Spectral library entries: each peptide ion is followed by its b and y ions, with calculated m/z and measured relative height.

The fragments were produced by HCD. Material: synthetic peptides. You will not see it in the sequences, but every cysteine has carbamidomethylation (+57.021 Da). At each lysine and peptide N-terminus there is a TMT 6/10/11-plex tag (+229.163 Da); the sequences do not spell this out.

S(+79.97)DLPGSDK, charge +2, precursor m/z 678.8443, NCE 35
376.276: 870 <y1>,
397.169: 140 <b1>,
512.195: 510 <b2>,
625.280: 380 <b3>,
635.356: 130 <y4>,
732.409: 1000 <y5>,
845.493: 400 <y6>,
960.520: 90 <y7>,
981.413: 90 <b7>

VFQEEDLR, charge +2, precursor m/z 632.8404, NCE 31
175.119: 110 <y1>,
288.203: 1000 <y2>,
329.239: 130 <b1>,
403.230: 30 <y3>,
476.307: 60 <b2>,
532.273: 30 <y4>,
604.366: 60 <b3>,
661.315: 10 <y5>,
733.408: 80 <b4>,
789.374: 20 <y6>,
862.451: 60 <b5>,
936.442: 100 <y7>,
977.478: 700 <b6>,
1090.562: 30 <b7>

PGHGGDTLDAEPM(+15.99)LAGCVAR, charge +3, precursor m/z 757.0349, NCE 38
175.119: 120 <y1>,
246.156: 40 <y2>,
261.155: 90 <b3(2+)>,
289.666: 80 <b4(2+)>,
318.177: 90 <b5(2+)>,
345.224: 30 <y3>,
375.690: 620 <b6(2+)>,
384.244: 90 <b2>,
426.214: 420 <b7(2+)>,
447.220: 10 <y8(2+)>,
482.756: 70 <b8(2+)>,
495.747: 200 <y9(2+)>,
505.255: 40 <y4>,
521.303: 180 <b3>,
540.270: 1000 <b9(2+)>,
562.277: 260 <y5>,
575.788: 130 <b10(2+)>,
578.325: 70 <b4>,
633.314: 300 <y6>,
635.346: 30 <b5>,
640.309: 40 <b11(2+)>,
688.836: 10 <b12(2+)>,
746.398: 260 <y7>,
750.373: 140 <b6>,
851.421: 50 <b7>,
893.433: 40 <y8>,
964.505: 30 <b8>,
990.486: 110 <y9>,
1079.532: 120 <b9>,
1150.569: 50 <b10>,
1279.612: 70 <b11>

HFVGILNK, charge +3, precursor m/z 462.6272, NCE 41
184.118: 50 <b1(2+)>,
257.652: 100 <b2(2+)>,
307.187: 40 <b3(2+)>,
335.697: 90 <b4(2+)>,
367.229: 1000 <b1>,
376.276: 340 <y1>,
490.319: 580 <y2>,
514.298: 530 <b2>,
603.403: 250 <y3>,
613.366: 210 <b3>,
670.387: 510 <b4>,
716.487: 10 <y4>,
773.508: 50 <y5>,
783.471: 40 <b5>

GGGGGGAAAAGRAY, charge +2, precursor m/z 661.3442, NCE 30
182.081: 40 <y1>,
253.118: 130 <y2>,
287.192: 130 <b1>,
344.213: 70 <b2>,
401.235: 30 <b3>,
409.219: 30 <y3>,
458.256: 60 <b4>,
466.241: 40 <y4>,
515.278: 40 <b5>,
535.289: 1000 <b12(2+)>,
537.278: 40 <y5>,
570.807: 520 <b13(2+)>,
572.299: 40 <b6>,
608.315: 130 <y6>,
643.336: 200 <b7>,
679.352: 40 <y7>,
714.373: 260 <b8>,
785.410: 290 <b9>,
856.447: 130 <b10>,
913.469: 60 <b11>,
978.475: 50 <y12>,
1035.497: 80 <y13>